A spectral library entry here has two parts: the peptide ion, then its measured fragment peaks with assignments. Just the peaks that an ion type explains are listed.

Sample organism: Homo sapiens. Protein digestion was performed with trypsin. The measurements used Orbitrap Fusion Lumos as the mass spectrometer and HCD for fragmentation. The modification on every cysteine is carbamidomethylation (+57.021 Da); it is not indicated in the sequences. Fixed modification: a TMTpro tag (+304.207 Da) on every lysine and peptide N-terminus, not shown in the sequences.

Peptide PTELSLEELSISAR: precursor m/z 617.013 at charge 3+
158.092 39 y1-NH3+
173.128 177 internal LS-CO
175.119 178 y1+
183.113 56 internal LS-H2O
201.123 77 internal LS
215.139 93 internal EL-CO
229.129 48 y2-NH3+
241.081 71 internal EE-H2O
243.134 139 internal EL
246.156 71 y2+
259.092 146 internal EE
305.214 70 cleaved tag
312.155 78 internal ELS-H2O
316.161 66 y3-NH3+
330.166 71 internal ELS
333.188 279 y3+
354.166 34 internal LEE-H2O
372.176 30 internal LEE
446.272 244 y4+
485.304 103 b2-H2O+
503.315 137 b2+
533.304 738 y5+
604.362 117 a3+
614.346 45 b3-H2O+
632.357 999 b3+
646.387 494 y6+
745.441 437 b4+
757.419 87 y7-H2O+
775.430 575 y7+
804.481 49 a5+
814.463 674 b5-H2O+
832.473 584 b5+
886.461 122 y8-H2O+
904.472 722 y8+
927.547 95 b6-H2O+
945.558 142 b6+
1017.556 186 y9+
1074.598 133 b7+
1086.577 48 y10-H2O+
1104.588 235 y10+
1203.641 100 b8+
Assignment confidence: very high, 99%

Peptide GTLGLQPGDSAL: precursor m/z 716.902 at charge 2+
155.082 48 internal PG
159.076 32 internal SA
185.056 17 internal DS-H2O
203.066 24 internal DS
203.139 38 y2+
242.077 23 internal GDS-H2O
242.150 14 internal LQ
260.088 30 internal GDS
270.108 429 internal PGD
290.171 13 y3+
305.214 27 cleaved tag
331.125 24 internal GDSA
357.141 207 internal PGDS
362.236 32 b1+
428.178 150 internal PGDSA
435.289 17 a2+
463.284 114 b2+
541.262 69 y6-H2O+
548.373 48 a3+
558.358 17 b3-H2O+
559.272 578 y6+
576.368 174 b3+
615.380 17 b4-H2O+
633.390 567 b4+
669.320 29 y7-H2O+
746.474 564 b5+
846.537 170 a6+
856.523 22 b6-H2O+
874.532 999 b6+
1143.633 21 b9+
Assignment confidence: very high, 99%